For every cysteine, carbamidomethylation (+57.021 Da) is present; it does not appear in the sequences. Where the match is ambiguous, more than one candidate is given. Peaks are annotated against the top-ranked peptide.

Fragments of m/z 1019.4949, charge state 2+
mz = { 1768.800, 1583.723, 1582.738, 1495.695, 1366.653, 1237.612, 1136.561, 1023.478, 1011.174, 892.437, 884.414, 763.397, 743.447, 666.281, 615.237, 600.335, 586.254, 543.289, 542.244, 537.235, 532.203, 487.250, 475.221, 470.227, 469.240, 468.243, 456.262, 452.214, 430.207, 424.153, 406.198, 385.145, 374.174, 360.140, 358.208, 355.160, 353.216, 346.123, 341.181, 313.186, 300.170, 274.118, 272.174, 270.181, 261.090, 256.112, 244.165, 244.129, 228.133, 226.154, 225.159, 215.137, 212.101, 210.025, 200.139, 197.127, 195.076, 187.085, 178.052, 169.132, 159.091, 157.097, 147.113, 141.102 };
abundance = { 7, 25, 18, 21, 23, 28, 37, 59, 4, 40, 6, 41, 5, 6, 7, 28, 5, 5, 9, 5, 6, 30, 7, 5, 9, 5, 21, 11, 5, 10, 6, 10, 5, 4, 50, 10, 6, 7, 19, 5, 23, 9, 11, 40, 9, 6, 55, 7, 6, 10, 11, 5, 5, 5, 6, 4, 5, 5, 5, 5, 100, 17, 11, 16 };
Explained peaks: 147.113 [y1]; 244.165 [y2]; 358.208 [y3]; 487.250 [y4]; 600.335 [y5]; 763.397 [y6]; 892.437 [y7]; 1023.478 [y8]; 1136.561 [y9]; 1237.612 [y10]; 1366.653 [y11]; 1495.695 [y12]; 1582.738 [y13]; 1768.800 [y14]; 157.097 [b2]; 270.181 [b3]; 456.262 [b4]; 543.289 [b5]; 226.154 [y2-H2O]; 341.181 [y3-NH3]; 469.240 [y4-H2O]; 470.227 [y4-NH3]; 884.414 [b8-H2O]; 197.127 [internal TL-H2O]; 212.101 [internal NP]; 215.137 [internal TL]; 261.090 [internal ME]; 272.174 [internal IW-CO]; 274.118 [internal WS]; 300.170 [internal IW]; 346.123 [internal SEE]; 360.140 [internal EET]; 374.174 [internal LME]; 406.198 [internal EYL]; 424.153 [internal MEY]; 475.221 [internal ETLM]; 532.203 [internal WSEE]; 537.235 [internal LMEY]; 159.091 [immonium W]
Putative peptide: GVIWSEETLMEYLENPK (99%)
Modified residues: none; Bonds covered: 15 of 16; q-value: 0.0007; Source protein: Cytochrome c, testis-specific (Cyct, P00015); Residues: 57-73; Observed mass: 2036.975 Da

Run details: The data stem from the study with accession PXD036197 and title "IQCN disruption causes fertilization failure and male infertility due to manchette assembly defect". Biological source: Mus musculus. Proteins were proteolysed with trypsin. Instrument | Q Exactive HF. Where isotope peaks gave a fragment's charge, it was converted to its singly charged m/z.